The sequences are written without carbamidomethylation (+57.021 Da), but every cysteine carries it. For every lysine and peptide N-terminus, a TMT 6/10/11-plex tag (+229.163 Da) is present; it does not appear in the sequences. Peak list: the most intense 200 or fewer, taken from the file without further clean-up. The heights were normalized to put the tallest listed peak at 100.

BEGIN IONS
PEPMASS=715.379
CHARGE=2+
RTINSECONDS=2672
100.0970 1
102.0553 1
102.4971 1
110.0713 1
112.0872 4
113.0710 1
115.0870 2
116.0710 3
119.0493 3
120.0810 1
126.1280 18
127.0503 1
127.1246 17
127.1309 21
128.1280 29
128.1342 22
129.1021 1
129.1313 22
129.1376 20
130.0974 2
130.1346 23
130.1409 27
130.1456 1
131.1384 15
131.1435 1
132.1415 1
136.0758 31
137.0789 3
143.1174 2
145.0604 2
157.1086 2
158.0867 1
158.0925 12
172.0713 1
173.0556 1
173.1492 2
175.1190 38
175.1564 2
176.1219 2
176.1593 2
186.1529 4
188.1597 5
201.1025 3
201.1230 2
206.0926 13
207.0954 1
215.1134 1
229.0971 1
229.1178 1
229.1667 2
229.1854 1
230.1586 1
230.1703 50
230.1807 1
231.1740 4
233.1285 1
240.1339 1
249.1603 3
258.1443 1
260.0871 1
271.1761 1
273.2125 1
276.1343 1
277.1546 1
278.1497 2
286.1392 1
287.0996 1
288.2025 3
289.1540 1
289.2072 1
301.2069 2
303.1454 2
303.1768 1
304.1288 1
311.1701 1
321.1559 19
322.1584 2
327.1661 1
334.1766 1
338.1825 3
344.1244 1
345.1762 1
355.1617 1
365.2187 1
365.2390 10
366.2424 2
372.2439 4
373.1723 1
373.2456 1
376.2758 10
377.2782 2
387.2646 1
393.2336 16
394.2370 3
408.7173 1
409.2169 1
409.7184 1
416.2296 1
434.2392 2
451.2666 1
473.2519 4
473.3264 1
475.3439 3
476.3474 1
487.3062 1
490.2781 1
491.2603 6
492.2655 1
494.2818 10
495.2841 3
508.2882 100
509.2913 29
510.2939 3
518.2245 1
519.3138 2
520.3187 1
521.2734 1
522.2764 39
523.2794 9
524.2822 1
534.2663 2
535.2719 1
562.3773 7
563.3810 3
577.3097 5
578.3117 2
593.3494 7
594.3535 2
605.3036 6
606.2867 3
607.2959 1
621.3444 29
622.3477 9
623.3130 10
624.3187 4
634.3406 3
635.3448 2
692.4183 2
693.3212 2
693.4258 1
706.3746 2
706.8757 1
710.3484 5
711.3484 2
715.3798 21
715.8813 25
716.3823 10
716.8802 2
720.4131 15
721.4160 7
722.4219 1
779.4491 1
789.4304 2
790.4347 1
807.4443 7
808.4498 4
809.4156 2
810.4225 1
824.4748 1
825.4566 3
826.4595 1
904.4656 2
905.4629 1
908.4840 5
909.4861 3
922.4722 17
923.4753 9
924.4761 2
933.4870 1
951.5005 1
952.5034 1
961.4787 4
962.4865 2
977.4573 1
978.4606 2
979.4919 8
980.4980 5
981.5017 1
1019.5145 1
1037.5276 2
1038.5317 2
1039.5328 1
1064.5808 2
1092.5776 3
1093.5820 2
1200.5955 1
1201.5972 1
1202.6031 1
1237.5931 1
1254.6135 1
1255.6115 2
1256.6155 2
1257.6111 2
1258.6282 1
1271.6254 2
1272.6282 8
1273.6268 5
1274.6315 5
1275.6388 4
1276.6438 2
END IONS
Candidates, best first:
  YEVVSDGLYR - very strong, 99%
Mods: only the fixed ones | Bond coverage: 9 of 9 | From protein: Obscurin (Obscn, A2AAJ9) | Taxon: Mus musculus
Labelled peaks: 508.2882: y(4), 230.1703: whole tag, 522.2764: b(2), 175.1190: y(1), 136.0758: imm Y, 128.1280: reporter, 621.3444: b(3), 509.2913: y(4) 13C, 130.1409: reporter, 715.8813: precursor++ 13C, 130.1346: reporter, 128.1342: reporter, 129.1313: reporter, 715.3798: precursor++, 127.1309: reporter, 129.1376: reporter, 321.1559: y(2)-NH3, 126.1280: reporter, 922.4722: b(6), 127.1246: reporter, 393.2336: b(1), 131.1384: reporter, 720.4131: b(4), 158.0925: y(1)-NH3, 494.2818: a(2), 623.3130: y(5), 365.2390: a(1), 716.3823: precursor++ 13C2, 523.2794: b(2) 13C, 622.3477: b(3) 13C, 923.4753: b(6) 13C, 979.4919: b(7), 593.3494: a(3), 807.4443: b(5), 721.4160: b(4) 13C, 605.3036: y(5)-H2O, 491.2603: y(4)-NH3, 980.4980: b(7) 13C, 908.4840: y(8), 710.3484: y(6), 231.1740: whole tag 13C, 112.0872: imm R-NH3, 624.3187: y(5) 13C, 961.4787: b(7)-H2O, 808.4498: b(5) 13C, 510.2939: y(4) 13C2, 394.2370: b(1) 13C, 338.1825: y(2), 909.4861: y(8) 13C, 1092.5776: b(8), 606.2867: y(5)-NH3, 249.1603: internal LY-CO, 137.0789: imm Y 13C, 495.2841: a(2) 13C, 1093.5820: b(8) 13C, 924.4761: b(6) 13C2, 1037.5276: y(9), 789.4304: b(5)-H2O, 716.8802: precursor++ 13C3, 157.1086: y(1)-H2O, 1038.5317: y(9) 13C, 322.1584: y(2)-NH3 13C, 962.4865: b(7)-H2O 13C, 594.3535: a(3) 13C, 366.2424: a(1) 13C, 1064.5808: a(8), 809.4156: y(7), 434.2392: y(3)-NH3, 692.4183: a(4), 176.1219: y(1) 13C, 693.3212: y(6)-NH3, 904.4656: b(6)-H2O, 201.1230: internal EV-CO, 711.3484: y(6) 13C, 145.0604: internal DG-CO, 706.3746: precursor-H2O++, 451.2666: y(3), 951.5005: a(7), 490.2781: y(4)-H2O, 952.5034: a(7) 13C, 334.1766: internal GLY, 286.1392: internal DGL, 277.1546: internal LY, 492.2655: y(4)-NH3 13C, 102.0553: imm E, 810.4225: y(7) 13C, 790.4347: b(5)-H2O 13C, 607.2959: y(5)-NH3 13C, 1039.5328: y(9) 13C2, 722.4219: b(4) 13C2, 706.8757: precursor-H2O++ 13C, 130.1456: reporter, 981.5017: b(7) 13C2, 131.1435: reporter, 373.1723: internal SDGL, 779.4491: a(5), 173.0556: internal DG, 229.1178: internal EV, 260.0871: internal SDG, 1019.5145: y(9)-H2O, 524.2822: b(2) 13C2, 693.4258: a(4) 13C, 132.1415: reporter 13C, 905.4629: b(6)-H2O 13C

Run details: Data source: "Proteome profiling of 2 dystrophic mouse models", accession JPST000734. In terms of species, the sample is from Mus musculus. Conditions of this sample: strain: C57BL/6 background; material: tibialis anterior muscle; health: mixed: healthy and Duchenne muscular dystrophy models; time: 16 weeks of age; multiplexed genotypes: wild type, mdx, mdx52 (3 mice each); fraction: IEF fraction 19. The protease used was trypsin. Peptides were fragmented with HCD and the spectra were recorded on Q Exactive.